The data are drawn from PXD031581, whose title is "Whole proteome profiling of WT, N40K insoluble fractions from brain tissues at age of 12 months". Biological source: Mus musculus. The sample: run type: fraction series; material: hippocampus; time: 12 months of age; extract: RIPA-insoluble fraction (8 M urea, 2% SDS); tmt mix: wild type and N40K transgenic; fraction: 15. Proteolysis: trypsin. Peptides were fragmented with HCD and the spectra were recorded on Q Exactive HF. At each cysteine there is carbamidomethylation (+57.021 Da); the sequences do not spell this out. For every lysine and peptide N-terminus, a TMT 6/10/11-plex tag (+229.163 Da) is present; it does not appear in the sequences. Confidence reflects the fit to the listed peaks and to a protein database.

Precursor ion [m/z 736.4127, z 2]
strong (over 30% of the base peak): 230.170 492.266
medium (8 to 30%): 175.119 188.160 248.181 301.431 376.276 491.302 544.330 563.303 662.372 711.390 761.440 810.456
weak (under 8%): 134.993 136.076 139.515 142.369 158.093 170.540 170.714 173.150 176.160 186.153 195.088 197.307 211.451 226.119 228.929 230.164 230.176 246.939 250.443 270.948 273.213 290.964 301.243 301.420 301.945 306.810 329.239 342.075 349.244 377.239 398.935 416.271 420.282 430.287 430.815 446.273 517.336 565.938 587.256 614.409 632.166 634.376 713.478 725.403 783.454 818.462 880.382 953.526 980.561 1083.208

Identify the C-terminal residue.
Aspartate, D.

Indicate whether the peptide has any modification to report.
No.

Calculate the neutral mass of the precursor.
The expression (m/z − 1.00728) × 2 evaluates to 1470.811 Da.

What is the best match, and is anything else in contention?
FDAVVGYKD, firm

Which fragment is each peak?
  136.076 immonium Y
  230.170 intact tag
  349.244 a1
  377.239 b1
  491.302 y2
  492.266 b2
  563.303 b3
  634.376 a4
  662.372 b4
  711.390 y4
  761.440 b5
  810.456 y5
  818.462 b6
  980.561 y7